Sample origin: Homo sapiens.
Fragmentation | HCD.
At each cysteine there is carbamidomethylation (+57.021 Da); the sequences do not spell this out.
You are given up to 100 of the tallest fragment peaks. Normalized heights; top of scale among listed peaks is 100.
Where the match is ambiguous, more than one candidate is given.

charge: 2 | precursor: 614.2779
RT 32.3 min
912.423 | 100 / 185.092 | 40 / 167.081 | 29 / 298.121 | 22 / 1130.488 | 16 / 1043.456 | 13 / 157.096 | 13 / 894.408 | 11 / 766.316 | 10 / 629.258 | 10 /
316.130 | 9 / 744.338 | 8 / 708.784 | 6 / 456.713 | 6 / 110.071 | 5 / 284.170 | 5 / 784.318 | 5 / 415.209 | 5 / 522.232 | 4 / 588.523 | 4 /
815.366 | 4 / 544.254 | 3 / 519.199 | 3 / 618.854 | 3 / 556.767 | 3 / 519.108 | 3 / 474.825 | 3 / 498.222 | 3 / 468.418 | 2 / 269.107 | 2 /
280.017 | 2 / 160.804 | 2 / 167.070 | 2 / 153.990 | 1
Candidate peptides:
- PSMPAAEEMHK (confidence 99%)
Chemical formula: C51H82N14O17S2
Mass error: -0.9 ppm
Matched intensity: 86%
Cleavages seen: 8 of 10
Protein: Protein ITPRID2 (ITPRID2, P28290)
Residues: 1202-1212
Organism: Homo sapiens
Observed mass: 1226.541 Da
Peak identities: imm. H 110.071 | a2 157.096 | b2-H2O 167.081 | b2 185.092 | int(MH) 269.107 | y2 284.170 | b3-H2O 298.121 | b3 316.130 | y3 415.209 | y8(2+) 456.713 | y9(2+) 522.232 | y4 544.254 | int(PAAEEM) 629.258 | y6 744.338 | y7 815.366 | y8-H2O 894.408 | y8 912.423 | y9 1043.456 | y10 1130.488